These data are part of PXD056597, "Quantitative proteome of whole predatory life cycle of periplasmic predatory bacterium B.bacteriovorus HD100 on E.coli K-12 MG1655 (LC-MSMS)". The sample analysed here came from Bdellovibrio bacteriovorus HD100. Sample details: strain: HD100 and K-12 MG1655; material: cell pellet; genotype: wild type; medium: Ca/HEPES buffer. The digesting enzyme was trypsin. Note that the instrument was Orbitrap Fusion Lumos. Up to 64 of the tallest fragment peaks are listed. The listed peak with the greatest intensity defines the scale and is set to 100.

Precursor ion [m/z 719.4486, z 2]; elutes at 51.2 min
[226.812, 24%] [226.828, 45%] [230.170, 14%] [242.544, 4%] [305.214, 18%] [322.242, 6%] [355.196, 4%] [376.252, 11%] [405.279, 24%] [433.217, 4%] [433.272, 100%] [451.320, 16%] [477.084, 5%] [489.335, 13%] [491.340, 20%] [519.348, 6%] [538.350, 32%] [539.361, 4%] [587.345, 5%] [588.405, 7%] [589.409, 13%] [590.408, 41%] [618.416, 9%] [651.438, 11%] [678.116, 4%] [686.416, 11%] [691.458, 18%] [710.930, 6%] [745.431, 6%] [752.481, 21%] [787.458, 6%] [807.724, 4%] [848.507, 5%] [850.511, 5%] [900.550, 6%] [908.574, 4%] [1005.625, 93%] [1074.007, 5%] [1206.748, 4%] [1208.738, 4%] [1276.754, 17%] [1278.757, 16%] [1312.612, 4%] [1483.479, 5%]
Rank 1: [+304.2071]-QPGVTISK[+304.2071] (confidence 99%)
Elemental formula: C52[13C]14H114N12[15N]4O18; Calculated monoisotopic mass: 1436.8848 Da; Backbone bonds with an ion: 7 of 7; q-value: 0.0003; Protein match: Putative amidohydrolase (Bd0943, Q6MPB5); Location: 245-252; Species: Bdellovibrio bacteriovorus; Neutral mass: 1436.883 Da; Order not shown by the fragments: none
Annotated peaks: 433.272 b1, 1005.625 y7, 538.350 y2, 405.279 a1, 752.481 y4, 305.214 intact tag, 451.320 y1, 686.416 b4, 651.438 y3, 900.550 b6, 787.458 b5, 710.930 precursor-NH3++, 587.345 b3, 908.574 y6, 355.196 internal PGVT